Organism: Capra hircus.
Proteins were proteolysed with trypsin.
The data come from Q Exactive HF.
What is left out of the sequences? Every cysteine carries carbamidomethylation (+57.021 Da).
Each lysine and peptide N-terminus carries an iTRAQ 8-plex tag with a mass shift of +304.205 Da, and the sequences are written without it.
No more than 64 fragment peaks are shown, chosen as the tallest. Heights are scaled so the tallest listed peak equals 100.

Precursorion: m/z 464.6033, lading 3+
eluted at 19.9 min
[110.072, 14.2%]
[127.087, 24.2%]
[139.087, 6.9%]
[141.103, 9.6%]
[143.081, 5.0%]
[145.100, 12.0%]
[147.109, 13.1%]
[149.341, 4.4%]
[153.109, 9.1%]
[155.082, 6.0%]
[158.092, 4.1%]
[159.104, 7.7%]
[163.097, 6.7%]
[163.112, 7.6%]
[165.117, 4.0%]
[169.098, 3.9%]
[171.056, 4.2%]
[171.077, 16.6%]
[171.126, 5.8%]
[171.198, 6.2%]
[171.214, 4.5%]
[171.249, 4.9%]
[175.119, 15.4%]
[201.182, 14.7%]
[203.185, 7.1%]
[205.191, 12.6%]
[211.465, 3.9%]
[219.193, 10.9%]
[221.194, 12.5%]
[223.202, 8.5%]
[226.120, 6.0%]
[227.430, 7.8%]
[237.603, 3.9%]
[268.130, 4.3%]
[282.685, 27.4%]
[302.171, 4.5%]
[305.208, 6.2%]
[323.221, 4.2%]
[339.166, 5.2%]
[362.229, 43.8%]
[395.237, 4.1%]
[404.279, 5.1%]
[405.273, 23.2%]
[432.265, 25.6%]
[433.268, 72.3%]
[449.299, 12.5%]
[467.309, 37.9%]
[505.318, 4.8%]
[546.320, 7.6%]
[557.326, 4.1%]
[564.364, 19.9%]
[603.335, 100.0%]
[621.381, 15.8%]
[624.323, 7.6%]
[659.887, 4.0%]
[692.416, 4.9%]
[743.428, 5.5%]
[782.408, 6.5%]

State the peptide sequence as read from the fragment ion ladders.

The 3+ precursor at m/z 464.6033 corresponds to a neutral mass of 1390.788 Da.

y series, read from the C-terminus, beginning at water plus a proton (19.018):
y? 564.364: +545.346 = a stretch of undetermined residues
y? 621.381: +57.017 = G
y? 692.416: +71.035 = A
The gap from the last y ion to the whole peptide (MH+) is 699.38, which corresponds to a stretch of undetermined residues

The b series is read from the N-terminus and starts from a proton (1.007):
b1 362.229: +361.222 = G with the terminal +304.21
b2 433.268: +71.039 = A
b3 546.320: +113.052 = P(+15.99)
b4 603.335: +57.015 = G

The complement of y 692.416 lies 97.05 from b 603.335: P

Together the steps give GAP[Oxidation]GPAG{545.346}, with each open stretch written as its mass.

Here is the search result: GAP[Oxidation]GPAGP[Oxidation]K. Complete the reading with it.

Gap 545.346 -> P[Oxidation]K[iTRAQ8plex] (545.348)
Calculated mass 1390.803 Da; observed 1390.788 Da.

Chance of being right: 90%
What each peak is: GP-CO internal 127.087 | P[Oxidation]G-CO internal 143.081 | GP internal 155.082 | PA internal 169.098 | P[Oxidation]G internal 171.077 | y2^2 282.685 | tag ion 305.208 | AP[Oxidation]GP internal 339.166 | b1 362.229 | y5^2 395.237 | a2 405.273 | b2 433.268 | b3 546.320 | y2 564.364 | b4 603.335 | y3 621.381 | y4 692.416